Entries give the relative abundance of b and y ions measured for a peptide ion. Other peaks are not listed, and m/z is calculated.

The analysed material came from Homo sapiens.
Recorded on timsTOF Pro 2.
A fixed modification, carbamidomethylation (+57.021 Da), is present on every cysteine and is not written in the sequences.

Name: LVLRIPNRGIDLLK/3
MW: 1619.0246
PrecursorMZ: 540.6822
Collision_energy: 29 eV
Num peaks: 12
482.34 25 b(4)
488.31 6 y(4)
510.33 7 b(9)^2
566.87 18 b(10)^2
569.85 6 y(10)^2
624.38 100 b(11)^2
658.41 8 y(6)
680.92 22 b(12)^2
704.44 27 y(12)^2
737.47 25 b(13)^2
753.98 14 y(13)^2
1360.84 25 b(12)

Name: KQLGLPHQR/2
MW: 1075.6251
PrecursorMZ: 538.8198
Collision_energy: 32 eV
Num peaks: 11
303.18 40 y(2)
370.24 18 b(3)
427.27 7 b(4)
440.24 29 y(3)
537.29 100 y(4)
540.35 16 b(5)
650.37 6 y(5)
707.39 22 y(6)
774.46 7 b(7)
820.48 15 y(7)
948.54 14 y(8)

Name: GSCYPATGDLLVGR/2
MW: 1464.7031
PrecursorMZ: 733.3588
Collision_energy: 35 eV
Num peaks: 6
305.09 63 b(3)
636.24 94 b(6)
729.43 25 y(7)
901.51 45 y(9)
998.56 100 y(10)
1161.63 43 y(11)

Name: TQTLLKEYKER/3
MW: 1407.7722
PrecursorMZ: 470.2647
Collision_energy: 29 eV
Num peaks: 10
175.12 100 y(1)
426.73 93 y(6)^2
432.26 62 y(3)
483.27 80 y(7)^2
553.32 20 b(9)^2
595.32 58 y(4)
654.37 20 y(10)^2
724.36 38 y(5)
965.54 75 y(7)
1078.63 44 y(8)

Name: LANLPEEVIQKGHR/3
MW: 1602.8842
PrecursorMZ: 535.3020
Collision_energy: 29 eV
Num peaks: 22
299.17 26 b(3)
312.18 18 y(2)
369.20 40 y(3)
412.26 26 b(4)
419.26 31 y(7)^2
483.78 40 y(8)^2
497.29 22 y(4)
509.31 13 b(5)
548.30 37 y(9)^2
596.83 100 y(10)^2
625.35 7 y(5)
653.37 23 y(11)^2
710.39 23 y(12)^2
738.44 14 y(6)
745.91 17 y(13)^2
767.39 8 b(7)
837.51 38 y(7)
966.55 22 y(8)
979.55 28 b(9)
1095.59 6 y(9)
1192.64 15 y(10)
1305.73 19 y(11)

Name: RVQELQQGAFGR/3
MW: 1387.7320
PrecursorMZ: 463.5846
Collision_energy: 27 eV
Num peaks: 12
256.18 13 b(2)
318.17 14 y(6)^2
379.21 29 y(3)
384.24 13 b(3)
450.25 27 y(4)
507.27 39 y(5)
513.28 100 b(4)
626.36 63 b(5)
635.33 69 y(6)
754.42 23 b(6)
763.38 38 y(7)
1005.51 15 y(9)

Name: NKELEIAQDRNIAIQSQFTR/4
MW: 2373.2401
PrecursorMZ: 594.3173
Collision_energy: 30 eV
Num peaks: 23
372.19 52 b(3)
423.24 80 y(3)
485.27 15 b(4)
532.30 16 y(9)^2
551.29 32 y(4)
589.32 35 y(10)^2
599.31 48 b(10)^2
614.31 20 b(5)
638.33 100 y(5)
656.34 28 b(11)^2
712.88 13 b(12)^2
724.88 18 y(12)^2
727.40 14 b(6)
748.40 31 b(13)^2
766.38 39 y(6)
788.91 25 y(13)^2
798.44 39 b(7)
804.94 29 b(14)^2
824.43 14 y(14)^2
879.47 6 y(7)
1041.52 6 b(9)
1063.59 15 y(9)
1311.67 15 b(11)